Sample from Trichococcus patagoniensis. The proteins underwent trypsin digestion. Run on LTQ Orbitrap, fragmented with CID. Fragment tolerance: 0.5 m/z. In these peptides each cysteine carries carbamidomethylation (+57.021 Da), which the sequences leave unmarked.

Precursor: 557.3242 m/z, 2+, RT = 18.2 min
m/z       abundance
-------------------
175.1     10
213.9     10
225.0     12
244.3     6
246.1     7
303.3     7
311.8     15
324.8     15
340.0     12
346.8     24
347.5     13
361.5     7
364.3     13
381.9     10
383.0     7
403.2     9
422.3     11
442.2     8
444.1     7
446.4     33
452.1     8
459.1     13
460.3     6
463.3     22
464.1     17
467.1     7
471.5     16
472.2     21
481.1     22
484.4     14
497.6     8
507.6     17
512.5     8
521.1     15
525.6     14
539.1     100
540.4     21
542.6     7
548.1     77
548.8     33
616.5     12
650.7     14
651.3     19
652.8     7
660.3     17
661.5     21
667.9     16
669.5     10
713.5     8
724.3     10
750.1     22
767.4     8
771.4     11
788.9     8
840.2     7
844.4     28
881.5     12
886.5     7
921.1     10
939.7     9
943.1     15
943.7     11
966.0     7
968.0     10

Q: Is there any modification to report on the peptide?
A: No, none to report.

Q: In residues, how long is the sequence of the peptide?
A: 11 amino acid residues.

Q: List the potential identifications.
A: VAVNNGIVTAR
Confidence: 99%
Other possibilities: nothing close

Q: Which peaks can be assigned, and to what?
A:
* 346.8 = y3
* 472.2 = y9²⁺
* 507.6 = y10²⁺
* 548.1 = precursor-H2O²⁺
* 667.9 = b7
* 750.1 = b8-NH3
* 840.2 = a9
* 943.1 = y9

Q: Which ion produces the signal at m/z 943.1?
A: Peak at m/z 943.1, assigned y9: the last 9 residues (VNNGIVTAR), charge 1+.